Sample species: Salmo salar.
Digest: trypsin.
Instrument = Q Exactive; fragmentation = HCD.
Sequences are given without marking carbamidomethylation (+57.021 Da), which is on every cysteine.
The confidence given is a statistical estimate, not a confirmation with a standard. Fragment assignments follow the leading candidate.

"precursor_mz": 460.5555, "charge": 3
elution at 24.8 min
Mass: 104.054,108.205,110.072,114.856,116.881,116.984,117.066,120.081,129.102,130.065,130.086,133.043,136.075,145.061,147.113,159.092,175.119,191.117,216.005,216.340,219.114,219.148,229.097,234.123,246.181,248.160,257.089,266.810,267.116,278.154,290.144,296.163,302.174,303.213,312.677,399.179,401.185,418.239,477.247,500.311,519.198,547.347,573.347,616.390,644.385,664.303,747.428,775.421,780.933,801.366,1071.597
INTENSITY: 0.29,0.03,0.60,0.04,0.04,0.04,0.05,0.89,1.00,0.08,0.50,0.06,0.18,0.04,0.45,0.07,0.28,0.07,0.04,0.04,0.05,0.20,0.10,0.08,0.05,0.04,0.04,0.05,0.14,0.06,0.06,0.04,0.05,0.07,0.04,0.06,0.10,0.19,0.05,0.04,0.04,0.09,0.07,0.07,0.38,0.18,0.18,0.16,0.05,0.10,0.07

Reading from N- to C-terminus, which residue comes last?
Lysine, K.

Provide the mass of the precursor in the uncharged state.
From (m/z − 1.00728) × 3 we get 1378.645 Da.

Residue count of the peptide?
Number of residues: 11.

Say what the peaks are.
147.113 is y1 | 303.213 is y2 | 418.239 is y3 | 664.303 is y5 | 801.366 is y6 | 401.185 is y6++ | 129.102 is y1-H2O | 130.086 is y1-NH3 | 234.123 is a2 | 191.117 is int FA-CO | 219.114 is int FA | 104.054 is imm(M) | 110.072 is imm(H) | 120.081 is imm(F)

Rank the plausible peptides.
NFAFVHMDDRK 95%

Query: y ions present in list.
y1, y2, y3, y5 and y6.

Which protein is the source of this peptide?
RNA-binding protein 4B (LOC106577685, B5DG79), residues 36 to 46 (not unique: other genes encoding it, 1).

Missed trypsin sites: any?
The number of missed sites is 1: after R10.

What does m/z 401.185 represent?
The signal at m/z 401.185 is annotated y6++: the last 6 residues (HMDDRK), charge 2+.